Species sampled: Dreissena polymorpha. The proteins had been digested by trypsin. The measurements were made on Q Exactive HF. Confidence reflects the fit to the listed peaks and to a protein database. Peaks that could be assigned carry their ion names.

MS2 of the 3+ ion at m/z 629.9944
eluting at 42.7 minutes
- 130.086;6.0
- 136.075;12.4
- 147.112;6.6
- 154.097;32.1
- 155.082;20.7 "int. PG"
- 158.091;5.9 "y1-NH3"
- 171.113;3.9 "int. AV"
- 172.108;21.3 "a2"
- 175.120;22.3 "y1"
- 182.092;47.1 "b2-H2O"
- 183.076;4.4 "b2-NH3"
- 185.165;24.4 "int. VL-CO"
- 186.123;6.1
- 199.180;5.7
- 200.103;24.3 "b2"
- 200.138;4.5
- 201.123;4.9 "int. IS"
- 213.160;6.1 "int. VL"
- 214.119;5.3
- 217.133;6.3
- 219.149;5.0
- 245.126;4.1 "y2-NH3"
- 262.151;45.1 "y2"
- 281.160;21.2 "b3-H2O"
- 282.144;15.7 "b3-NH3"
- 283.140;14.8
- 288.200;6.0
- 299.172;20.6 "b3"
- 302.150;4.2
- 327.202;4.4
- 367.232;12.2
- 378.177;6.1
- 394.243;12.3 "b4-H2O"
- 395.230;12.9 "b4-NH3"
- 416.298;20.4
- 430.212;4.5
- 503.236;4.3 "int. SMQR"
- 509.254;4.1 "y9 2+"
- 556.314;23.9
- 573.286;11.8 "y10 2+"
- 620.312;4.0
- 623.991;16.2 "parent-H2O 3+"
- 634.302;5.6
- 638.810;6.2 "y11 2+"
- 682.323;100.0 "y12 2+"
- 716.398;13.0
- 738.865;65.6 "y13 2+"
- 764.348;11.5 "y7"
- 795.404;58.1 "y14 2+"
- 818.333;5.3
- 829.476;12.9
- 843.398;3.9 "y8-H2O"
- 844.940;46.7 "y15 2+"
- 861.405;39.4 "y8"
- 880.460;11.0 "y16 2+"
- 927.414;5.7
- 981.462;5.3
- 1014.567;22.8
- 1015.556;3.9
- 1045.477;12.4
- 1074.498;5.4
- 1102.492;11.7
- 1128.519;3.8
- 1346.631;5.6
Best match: QAVLISMQRPGSQTESR
Confidence: high, 99%
Close rivals: none
Mods: none
Matched intensity: 70%
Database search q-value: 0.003
Specificity: one end was not made by the enzyme
Residues the ladder does not order: G11-E15